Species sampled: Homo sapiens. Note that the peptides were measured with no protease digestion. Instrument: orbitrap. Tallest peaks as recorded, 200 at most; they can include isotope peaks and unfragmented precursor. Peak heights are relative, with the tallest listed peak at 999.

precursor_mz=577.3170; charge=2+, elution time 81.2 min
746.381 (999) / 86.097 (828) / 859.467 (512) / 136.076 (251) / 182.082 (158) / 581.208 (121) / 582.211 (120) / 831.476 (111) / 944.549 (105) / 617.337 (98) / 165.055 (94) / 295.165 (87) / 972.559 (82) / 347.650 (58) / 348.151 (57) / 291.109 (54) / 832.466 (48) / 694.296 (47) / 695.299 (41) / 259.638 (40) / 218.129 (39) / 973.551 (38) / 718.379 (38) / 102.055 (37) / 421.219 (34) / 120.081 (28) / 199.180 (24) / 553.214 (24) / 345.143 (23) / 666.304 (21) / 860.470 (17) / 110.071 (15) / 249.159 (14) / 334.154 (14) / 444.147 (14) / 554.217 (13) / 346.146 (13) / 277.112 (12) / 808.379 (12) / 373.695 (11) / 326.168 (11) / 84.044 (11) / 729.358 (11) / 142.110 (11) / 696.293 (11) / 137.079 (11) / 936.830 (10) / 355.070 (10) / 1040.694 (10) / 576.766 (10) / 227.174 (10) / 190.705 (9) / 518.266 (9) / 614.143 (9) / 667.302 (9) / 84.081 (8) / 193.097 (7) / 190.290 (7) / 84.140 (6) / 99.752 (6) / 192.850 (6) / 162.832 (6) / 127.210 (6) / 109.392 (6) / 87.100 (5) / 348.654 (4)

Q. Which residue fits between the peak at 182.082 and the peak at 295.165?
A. The difference is 113.083, which corresponds to leucine or isoleucine (L/I), residue mass 113.084.

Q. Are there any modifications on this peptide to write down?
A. No reportable modification.

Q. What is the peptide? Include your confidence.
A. RTYPVEILY
Estimated confidence: almost certain

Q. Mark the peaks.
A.
b6+: 746.381
immonium L/I: 86.097
b7+: 859.467
immonium Y: 136.076
y1+: 182.082
a7+: 831.476
a8+: 944.549
b5+: 617.337
y2+: 295.165
b8+: 972.559
b4++: 259.638
immonium E: 102.055
b3+: 421.219
internal-IL-CO: 199.180
b7+ iso1: 860.470
b6++: 373.695
internal-PVE: 326.168
immonium E-H2O: 84.044
b6-NH3+: 729.358
immonium Y iso1: 137.079
internal-IL: 227.174
b4+: 518.266
immonium L/I iso1: 87.100

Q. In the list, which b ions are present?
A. b3, b4, b5, b6, b7 and b8.

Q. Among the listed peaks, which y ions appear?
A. y1 and y2.